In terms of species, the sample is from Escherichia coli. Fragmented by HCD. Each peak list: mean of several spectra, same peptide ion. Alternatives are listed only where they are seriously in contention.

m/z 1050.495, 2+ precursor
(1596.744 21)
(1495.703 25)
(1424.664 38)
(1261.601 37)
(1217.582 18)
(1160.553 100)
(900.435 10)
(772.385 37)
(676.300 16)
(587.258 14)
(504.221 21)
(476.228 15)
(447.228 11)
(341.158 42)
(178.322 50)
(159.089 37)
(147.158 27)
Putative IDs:
- PGWYTAYTPYQPEVSQGR - 99%
Modifications: none | Formula: C97H134N24O29 | Calculated mass: 2098.9749 Da | Explained intensity: 82% | Residues the ladder does not order: P1-W3, P9-Y10, P12-V14, S15-R18
Fragment annotation:
y10: 1160.553
b3: 341.158
y12: 1424.664
y7: 772.385
imm W: 159.089
y11: 1261.601
y13: 1495.703
b4: 504.221
y14: 1596.744
b6: 676.300
a4: 476.228
b5-H2O: 587.258
y4: 447.228
y8: 900.435